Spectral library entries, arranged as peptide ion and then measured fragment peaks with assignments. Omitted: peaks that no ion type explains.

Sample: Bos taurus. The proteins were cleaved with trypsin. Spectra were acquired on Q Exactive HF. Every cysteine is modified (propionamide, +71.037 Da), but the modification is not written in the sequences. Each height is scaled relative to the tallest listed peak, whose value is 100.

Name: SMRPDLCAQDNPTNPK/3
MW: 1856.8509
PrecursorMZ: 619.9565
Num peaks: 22
129.1022 30 y1-H2O+
147.1125 27 y1+
226.1542 16 y2-H2O+
244.1653 68 y2+
278.6573 15 y5++
295.1392 17 int NPT-H2O
313.1490 22 int NPT
358.2077 18 y3+
375.1786 26 b3+
448.2162 19 y8-H2O++
464.2126 28 b8-H2O++
556.3099 82 y5+
587.2607 83 b5+
670.3515 43 y6+
700.3427 100 b6+
785.3767 71 y7+
874.3918 65 b7+
896.4090 26 y8-NH3+
913.4356 27 y8+
917.4318 24 a8+
945.4290 39 b8+
984.4734 23 y9+
Estimated probability: 99%

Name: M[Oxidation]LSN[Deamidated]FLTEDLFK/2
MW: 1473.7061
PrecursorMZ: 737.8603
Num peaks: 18
102.0550 12 imm E
120.0807 41 imm F
129.1022 27 y1-H2O+
130.0864 13 y1-NH3+
147.1130 31 y1+
197.1284 20 b2-CH4SO+
233.1315 100 a2+
261.1266 48 b2+
294.1816 13 y2+
348.1574 9 b3+
459.2093 7 int LTED
522.2933 12 y4+
651.3279 6 y5+
752.3832 21 y6+
865.4615 19 y7+
1012.5333 17 y8+
1127.5579 18 y9+
1214.5817 36 y10+
Estimated probability: 99%